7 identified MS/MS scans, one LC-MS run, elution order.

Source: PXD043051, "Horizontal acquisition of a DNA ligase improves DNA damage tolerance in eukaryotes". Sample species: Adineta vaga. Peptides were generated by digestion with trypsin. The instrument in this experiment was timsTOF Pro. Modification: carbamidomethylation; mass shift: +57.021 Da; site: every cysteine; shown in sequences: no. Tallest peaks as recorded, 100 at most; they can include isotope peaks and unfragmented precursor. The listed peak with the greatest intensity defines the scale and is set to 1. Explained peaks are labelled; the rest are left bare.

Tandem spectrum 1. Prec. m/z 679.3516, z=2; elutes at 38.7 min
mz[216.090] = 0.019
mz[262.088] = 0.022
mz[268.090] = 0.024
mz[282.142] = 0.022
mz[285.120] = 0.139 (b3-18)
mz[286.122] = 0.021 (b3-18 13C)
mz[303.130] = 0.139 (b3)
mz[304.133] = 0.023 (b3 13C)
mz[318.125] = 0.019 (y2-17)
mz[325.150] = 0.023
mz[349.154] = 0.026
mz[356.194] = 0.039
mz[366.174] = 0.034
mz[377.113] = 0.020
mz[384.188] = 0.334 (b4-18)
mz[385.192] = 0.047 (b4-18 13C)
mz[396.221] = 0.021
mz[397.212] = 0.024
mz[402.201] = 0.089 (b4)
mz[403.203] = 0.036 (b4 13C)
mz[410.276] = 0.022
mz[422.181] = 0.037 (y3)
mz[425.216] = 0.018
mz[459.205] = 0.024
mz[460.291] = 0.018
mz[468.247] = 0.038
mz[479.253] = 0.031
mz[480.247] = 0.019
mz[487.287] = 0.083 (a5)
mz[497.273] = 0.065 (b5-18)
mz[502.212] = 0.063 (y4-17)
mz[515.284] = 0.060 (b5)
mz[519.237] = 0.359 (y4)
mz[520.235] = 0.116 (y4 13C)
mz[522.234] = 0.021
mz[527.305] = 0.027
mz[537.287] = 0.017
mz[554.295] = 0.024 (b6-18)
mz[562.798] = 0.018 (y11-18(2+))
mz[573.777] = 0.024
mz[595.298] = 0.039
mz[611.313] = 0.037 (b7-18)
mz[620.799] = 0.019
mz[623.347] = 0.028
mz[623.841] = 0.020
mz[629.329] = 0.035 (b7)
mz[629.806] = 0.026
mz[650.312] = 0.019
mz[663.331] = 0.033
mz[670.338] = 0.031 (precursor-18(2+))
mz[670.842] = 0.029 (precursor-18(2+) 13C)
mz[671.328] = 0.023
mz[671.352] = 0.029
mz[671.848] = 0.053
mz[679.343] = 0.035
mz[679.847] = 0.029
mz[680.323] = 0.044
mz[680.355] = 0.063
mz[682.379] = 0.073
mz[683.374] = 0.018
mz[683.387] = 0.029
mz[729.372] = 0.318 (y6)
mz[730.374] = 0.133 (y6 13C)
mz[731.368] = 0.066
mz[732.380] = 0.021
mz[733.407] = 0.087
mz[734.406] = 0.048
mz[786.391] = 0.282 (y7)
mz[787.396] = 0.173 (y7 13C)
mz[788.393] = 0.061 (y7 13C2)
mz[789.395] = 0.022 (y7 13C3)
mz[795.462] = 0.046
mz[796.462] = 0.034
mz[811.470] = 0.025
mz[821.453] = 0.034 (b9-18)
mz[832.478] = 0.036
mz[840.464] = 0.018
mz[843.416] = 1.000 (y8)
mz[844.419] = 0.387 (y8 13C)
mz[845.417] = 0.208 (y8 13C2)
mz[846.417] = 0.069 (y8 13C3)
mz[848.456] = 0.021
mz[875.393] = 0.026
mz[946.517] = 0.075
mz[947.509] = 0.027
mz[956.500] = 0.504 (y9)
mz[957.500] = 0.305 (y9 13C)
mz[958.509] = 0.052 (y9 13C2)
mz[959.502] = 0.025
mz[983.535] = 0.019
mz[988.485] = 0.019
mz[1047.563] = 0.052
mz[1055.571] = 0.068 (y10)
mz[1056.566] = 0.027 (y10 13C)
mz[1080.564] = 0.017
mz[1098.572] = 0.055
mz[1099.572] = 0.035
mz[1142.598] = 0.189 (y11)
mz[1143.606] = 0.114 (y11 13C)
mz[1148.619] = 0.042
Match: SQSVLGGPLPSCR - firm, 99%
Precursor mass error: +4.9 ppm; Intensity explained: 75%

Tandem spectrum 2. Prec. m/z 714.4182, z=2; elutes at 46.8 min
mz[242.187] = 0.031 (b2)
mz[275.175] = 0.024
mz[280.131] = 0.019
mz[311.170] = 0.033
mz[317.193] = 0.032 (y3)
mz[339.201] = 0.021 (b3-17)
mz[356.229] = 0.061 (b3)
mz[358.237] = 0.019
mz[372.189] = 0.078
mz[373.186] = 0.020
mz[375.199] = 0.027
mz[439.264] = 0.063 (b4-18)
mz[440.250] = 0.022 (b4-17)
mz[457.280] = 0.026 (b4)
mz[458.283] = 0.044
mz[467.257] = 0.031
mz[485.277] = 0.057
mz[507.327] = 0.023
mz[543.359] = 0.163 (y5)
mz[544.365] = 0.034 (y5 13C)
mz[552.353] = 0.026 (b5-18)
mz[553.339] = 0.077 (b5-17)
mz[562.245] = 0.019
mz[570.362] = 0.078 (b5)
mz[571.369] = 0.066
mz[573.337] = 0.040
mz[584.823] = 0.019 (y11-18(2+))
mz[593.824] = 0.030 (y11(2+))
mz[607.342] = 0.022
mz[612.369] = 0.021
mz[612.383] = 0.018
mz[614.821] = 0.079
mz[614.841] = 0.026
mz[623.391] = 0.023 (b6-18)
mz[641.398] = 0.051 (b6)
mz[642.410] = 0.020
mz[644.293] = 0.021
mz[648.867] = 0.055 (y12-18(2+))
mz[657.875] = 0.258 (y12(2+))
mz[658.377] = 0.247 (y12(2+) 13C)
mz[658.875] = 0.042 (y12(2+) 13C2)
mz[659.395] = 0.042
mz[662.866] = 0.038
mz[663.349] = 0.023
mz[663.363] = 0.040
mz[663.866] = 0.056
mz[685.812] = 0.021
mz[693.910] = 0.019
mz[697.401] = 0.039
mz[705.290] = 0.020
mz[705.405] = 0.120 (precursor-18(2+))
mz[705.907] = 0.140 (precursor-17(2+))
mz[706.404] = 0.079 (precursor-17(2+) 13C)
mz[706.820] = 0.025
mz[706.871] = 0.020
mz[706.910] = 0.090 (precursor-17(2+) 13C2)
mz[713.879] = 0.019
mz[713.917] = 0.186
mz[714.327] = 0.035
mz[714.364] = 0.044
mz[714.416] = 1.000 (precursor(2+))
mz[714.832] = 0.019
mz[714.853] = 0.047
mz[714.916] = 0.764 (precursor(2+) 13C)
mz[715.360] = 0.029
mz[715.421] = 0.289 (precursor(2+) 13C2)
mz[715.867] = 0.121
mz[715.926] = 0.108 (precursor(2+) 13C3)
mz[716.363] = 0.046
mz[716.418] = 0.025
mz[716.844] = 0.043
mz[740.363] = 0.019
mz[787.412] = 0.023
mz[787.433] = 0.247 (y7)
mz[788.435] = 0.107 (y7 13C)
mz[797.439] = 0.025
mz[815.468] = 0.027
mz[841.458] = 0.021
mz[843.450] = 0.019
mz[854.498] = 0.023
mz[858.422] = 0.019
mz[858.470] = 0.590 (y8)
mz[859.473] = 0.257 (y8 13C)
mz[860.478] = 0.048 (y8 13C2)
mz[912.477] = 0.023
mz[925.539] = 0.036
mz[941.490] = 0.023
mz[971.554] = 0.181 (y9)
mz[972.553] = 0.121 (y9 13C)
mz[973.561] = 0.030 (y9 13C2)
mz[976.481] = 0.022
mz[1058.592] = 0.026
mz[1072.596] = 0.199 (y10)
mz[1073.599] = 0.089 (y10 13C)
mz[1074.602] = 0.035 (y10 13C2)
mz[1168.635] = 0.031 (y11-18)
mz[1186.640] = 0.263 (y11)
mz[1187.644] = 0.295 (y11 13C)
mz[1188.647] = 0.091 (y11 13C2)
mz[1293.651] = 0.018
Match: LKNTLAEDLIAAR - firm, 99%
Precursor mass error: +5.2 ppm; Intensity explained: 77%
Likely interfering peptide: KLQLELEALQNK/2 at m/z 713.92, with 573.337 = y5 | 612.369 = b5 | 815.468 = y7 | 854.498 = b7 | 925.539 = b8

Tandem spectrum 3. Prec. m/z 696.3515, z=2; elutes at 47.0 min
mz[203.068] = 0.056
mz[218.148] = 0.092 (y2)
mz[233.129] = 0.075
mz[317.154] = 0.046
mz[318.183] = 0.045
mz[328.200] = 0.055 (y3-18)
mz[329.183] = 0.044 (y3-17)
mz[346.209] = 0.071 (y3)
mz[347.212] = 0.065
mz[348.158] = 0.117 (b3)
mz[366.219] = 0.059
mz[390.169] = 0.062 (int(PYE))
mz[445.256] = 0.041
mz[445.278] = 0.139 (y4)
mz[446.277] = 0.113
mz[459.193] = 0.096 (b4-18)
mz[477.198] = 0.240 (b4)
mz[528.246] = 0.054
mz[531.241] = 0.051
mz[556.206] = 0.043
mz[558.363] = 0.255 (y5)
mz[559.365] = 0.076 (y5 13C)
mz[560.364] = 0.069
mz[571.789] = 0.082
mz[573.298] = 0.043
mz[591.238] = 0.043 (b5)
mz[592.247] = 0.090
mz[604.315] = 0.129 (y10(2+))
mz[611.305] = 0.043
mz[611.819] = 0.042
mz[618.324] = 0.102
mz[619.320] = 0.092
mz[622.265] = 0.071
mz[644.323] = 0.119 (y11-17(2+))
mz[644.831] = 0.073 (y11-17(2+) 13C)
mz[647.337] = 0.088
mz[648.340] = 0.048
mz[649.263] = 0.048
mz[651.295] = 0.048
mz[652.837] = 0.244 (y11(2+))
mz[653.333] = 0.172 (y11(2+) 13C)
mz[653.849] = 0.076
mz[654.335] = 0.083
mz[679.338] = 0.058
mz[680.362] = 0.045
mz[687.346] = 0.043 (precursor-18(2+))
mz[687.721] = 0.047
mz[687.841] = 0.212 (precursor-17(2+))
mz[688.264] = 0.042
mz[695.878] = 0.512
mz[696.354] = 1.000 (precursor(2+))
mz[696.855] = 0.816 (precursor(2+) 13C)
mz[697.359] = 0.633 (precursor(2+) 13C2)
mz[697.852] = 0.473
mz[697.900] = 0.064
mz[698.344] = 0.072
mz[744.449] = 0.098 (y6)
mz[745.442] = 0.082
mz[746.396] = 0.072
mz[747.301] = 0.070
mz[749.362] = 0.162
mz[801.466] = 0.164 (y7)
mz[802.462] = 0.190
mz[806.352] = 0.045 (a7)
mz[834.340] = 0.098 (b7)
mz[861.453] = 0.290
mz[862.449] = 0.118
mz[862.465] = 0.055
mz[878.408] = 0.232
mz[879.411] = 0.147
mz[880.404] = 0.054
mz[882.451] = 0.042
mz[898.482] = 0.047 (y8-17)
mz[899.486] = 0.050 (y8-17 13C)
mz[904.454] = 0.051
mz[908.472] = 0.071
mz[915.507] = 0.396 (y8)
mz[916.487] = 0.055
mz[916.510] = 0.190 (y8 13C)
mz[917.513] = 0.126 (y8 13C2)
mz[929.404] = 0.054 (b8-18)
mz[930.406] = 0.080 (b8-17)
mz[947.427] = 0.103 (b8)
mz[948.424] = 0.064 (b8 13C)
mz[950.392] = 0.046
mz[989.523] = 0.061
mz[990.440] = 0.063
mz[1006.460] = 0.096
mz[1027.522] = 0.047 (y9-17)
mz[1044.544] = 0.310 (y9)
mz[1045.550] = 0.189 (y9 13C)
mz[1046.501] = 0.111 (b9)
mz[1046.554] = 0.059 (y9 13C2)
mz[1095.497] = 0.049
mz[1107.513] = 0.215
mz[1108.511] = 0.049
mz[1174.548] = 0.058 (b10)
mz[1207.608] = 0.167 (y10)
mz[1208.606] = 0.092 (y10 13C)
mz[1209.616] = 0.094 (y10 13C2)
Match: SPYENGWLVQAK - firm, 99%
Precursor mass error: +0.2 ppm; Intensity explained: 58%

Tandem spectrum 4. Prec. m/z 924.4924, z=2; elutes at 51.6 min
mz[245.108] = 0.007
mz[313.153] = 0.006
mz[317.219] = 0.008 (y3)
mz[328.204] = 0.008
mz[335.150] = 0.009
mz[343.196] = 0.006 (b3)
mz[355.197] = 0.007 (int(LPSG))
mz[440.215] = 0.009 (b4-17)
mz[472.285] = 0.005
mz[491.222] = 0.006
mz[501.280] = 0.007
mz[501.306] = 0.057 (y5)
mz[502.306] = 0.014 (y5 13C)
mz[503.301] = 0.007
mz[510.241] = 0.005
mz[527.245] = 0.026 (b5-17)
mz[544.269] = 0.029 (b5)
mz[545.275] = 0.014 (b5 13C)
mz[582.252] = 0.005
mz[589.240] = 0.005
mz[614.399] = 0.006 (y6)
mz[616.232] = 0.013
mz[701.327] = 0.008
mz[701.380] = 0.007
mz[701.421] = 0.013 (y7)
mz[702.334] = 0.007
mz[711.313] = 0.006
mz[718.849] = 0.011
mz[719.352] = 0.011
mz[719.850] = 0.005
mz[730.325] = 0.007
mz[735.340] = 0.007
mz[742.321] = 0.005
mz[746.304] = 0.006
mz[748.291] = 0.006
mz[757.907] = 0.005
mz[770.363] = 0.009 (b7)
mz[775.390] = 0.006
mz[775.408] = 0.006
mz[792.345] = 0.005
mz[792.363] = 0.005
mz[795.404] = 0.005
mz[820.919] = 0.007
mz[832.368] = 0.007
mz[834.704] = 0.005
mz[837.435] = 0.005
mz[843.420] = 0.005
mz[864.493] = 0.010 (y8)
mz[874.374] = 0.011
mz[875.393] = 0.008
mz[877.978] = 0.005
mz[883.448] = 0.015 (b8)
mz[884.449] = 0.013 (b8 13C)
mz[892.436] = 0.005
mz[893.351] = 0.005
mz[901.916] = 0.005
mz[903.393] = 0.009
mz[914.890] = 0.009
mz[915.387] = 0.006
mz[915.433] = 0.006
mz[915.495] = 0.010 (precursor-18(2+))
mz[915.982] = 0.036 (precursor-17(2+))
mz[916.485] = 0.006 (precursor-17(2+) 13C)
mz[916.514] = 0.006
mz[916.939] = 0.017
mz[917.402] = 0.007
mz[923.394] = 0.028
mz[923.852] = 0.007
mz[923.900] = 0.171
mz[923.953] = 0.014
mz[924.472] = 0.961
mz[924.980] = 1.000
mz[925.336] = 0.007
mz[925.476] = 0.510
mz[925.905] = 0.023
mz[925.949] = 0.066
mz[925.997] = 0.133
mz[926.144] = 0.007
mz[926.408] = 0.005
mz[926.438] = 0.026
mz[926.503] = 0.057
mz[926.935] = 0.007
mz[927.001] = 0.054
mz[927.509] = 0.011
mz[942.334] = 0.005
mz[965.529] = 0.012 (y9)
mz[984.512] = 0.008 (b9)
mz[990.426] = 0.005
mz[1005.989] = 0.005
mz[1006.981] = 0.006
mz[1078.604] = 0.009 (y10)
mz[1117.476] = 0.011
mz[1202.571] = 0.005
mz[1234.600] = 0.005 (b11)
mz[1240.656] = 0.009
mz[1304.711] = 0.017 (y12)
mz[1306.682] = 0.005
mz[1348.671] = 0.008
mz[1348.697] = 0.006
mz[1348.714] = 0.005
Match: KVDNSPEITYSLPSGLK - firm, 99%
Precursor mass error: +1.4 ppm; Intensity explained: 9%

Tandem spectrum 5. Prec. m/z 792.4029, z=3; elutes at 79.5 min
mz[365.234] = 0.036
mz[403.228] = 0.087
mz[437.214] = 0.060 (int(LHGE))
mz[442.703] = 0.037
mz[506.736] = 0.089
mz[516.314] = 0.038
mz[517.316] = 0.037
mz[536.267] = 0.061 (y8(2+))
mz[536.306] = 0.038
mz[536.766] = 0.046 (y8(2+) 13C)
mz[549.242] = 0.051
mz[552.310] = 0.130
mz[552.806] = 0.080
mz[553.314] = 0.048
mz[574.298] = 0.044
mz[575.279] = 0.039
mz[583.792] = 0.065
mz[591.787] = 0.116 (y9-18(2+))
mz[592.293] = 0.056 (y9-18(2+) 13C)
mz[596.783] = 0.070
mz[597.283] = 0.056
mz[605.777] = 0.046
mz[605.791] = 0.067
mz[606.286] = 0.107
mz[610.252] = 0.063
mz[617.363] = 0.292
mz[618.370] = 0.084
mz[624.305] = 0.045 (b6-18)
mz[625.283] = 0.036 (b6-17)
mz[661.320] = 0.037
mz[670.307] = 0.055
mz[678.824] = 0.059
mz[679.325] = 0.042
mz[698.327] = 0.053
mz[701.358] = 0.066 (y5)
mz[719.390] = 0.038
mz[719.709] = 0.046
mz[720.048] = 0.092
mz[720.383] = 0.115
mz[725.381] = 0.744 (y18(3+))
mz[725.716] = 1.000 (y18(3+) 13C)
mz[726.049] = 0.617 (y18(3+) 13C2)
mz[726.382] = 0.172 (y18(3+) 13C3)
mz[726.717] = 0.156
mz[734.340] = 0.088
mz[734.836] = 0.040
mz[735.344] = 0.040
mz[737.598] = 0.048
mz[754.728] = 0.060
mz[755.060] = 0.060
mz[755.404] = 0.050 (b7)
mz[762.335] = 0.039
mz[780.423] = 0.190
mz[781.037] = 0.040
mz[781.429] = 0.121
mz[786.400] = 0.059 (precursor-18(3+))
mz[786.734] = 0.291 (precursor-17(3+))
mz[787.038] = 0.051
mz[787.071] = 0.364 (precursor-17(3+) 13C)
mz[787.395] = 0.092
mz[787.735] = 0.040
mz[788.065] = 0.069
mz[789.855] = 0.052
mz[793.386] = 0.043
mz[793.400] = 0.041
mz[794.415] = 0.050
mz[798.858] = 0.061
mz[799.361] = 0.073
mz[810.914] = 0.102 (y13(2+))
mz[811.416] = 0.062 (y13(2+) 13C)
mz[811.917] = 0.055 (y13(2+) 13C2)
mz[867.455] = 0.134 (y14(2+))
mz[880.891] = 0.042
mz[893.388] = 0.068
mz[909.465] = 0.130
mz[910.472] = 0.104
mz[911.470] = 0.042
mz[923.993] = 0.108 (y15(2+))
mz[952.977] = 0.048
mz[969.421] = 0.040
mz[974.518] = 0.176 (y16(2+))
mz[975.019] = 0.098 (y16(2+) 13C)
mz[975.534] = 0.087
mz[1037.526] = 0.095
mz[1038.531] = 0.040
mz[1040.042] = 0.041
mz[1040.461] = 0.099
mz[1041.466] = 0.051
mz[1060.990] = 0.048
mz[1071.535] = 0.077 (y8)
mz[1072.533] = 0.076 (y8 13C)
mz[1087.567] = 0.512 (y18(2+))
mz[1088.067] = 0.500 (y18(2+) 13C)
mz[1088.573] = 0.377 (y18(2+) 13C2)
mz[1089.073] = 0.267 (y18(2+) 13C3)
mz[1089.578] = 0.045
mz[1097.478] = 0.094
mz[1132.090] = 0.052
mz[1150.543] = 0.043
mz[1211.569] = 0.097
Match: NSPETILLLHGEPSWSYLYR - good, 90%
Precursor mass error: -3.7 ppm; Intensity explained: 57%

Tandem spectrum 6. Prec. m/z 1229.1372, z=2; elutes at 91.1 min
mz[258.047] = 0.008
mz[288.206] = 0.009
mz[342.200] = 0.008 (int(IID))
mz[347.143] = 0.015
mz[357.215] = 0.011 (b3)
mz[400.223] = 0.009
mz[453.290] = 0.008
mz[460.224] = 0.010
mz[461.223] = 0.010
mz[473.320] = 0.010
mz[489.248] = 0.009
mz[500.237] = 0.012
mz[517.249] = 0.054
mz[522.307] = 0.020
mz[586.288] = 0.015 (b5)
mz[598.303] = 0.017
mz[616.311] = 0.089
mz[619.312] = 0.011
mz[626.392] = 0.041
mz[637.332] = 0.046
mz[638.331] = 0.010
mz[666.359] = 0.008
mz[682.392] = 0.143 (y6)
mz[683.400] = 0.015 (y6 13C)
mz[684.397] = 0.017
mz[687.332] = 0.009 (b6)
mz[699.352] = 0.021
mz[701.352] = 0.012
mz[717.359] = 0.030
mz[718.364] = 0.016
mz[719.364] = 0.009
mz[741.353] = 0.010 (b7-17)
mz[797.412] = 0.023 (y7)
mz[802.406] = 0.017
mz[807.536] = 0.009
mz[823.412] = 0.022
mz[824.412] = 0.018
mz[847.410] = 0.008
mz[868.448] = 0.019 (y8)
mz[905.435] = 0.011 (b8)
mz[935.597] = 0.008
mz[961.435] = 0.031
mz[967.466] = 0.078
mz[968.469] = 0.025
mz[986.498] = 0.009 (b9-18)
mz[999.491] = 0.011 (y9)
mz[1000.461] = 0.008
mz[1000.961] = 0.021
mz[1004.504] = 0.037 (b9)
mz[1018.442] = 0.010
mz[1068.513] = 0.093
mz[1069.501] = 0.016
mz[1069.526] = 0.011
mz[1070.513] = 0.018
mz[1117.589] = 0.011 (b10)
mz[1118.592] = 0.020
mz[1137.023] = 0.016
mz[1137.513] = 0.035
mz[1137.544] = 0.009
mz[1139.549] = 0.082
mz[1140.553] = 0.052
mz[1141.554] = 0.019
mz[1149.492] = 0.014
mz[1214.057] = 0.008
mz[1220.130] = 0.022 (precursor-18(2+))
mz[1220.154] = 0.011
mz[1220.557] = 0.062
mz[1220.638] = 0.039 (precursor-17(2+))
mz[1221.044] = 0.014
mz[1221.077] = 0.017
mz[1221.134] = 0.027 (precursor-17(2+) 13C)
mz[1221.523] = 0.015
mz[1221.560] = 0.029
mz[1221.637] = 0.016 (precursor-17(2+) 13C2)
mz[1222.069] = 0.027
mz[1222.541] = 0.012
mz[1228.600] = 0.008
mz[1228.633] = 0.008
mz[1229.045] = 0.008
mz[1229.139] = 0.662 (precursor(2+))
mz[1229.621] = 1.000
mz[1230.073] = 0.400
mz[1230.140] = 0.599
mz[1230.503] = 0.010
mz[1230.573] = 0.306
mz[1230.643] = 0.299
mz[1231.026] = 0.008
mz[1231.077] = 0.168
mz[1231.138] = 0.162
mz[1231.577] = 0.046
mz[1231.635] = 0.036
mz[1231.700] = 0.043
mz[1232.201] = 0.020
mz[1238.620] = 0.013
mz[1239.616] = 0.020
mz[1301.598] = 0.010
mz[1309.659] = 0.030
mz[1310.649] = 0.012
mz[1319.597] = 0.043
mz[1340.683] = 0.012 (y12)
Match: EKVNDTAFVIIIDMADPNNPIK - good, 90%
Precursor mass error: -0.9 ppm; Intensity explained: 19%
Likely interfering peptide: VSCLGVTEDGMAVATGSWDSFLR/2 at m/z 1229.57, with 460.224 = b4 | 522.307 = y4 | 616.311 = b6 | 637.332 = y5 | 717.359 = b7 | 823.412 = y6 | 961.435 = b9 | 967.466 = y8 | 1068.513 = y9 | 1139.549 = y10 | 1149.492 = b11 | 1238.620 = y11 | 1309.659 = y12 | 1319.597 = b13

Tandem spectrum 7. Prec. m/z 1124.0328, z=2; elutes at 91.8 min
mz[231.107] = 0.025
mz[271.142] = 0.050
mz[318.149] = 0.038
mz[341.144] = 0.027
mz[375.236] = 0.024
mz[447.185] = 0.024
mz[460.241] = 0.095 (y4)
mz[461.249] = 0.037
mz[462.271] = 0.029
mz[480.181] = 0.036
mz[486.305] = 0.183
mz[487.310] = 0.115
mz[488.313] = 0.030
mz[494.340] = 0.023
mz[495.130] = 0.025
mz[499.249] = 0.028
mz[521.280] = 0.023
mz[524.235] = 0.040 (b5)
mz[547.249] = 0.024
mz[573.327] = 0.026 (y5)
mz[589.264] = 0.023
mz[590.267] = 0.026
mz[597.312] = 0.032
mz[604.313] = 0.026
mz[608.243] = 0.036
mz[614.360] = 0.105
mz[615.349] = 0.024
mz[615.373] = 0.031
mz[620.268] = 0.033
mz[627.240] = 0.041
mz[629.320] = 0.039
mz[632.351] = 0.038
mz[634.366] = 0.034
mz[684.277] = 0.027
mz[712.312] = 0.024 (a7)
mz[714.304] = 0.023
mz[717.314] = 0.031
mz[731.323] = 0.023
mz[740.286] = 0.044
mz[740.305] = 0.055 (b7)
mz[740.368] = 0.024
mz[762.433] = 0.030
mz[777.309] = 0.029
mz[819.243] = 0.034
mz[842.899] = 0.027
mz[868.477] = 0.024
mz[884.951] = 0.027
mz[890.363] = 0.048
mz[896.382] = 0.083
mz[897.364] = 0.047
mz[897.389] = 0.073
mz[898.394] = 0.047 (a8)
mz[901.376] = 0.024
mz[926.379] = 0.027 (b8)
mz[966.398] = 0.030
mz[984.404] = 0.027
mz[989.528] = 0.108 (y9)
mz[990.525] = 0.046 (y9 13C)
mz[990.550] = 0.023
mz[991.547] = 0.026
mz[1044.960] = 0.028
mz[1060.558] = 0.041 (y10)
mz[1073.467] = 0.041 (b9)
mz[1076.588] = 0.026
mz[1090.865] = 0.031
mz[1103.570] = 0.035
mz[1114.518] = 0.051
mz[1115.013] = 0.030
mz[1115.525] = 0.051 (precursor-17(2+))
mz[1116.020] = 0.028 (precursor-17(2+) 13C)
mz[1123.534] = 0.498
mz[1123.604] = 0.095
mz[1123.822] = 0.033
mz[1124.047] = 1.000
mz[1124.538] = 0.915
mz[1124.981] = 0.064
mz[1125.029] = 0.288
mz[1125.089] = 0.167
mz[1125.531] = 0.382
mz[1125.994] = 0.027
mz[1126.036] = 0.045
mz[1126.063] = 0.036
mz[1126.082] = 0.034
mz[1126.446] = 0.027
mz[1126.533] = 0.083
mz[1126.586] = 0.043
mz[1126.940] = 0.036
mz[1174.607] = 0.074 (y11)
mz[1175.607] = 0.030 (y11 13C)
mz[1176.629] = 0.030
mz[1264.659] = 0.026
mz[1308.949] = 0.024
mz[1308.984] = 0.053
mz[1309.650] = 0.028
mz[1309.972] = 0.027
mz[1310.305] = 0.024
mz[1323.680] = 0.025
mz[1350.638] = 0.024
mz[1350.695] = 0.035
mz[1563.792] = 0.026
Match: SSTTFTDWFNAPFATLPSEK - good, 90%
Precursor mass error: -0.9 ppm; Intensity explained: 10%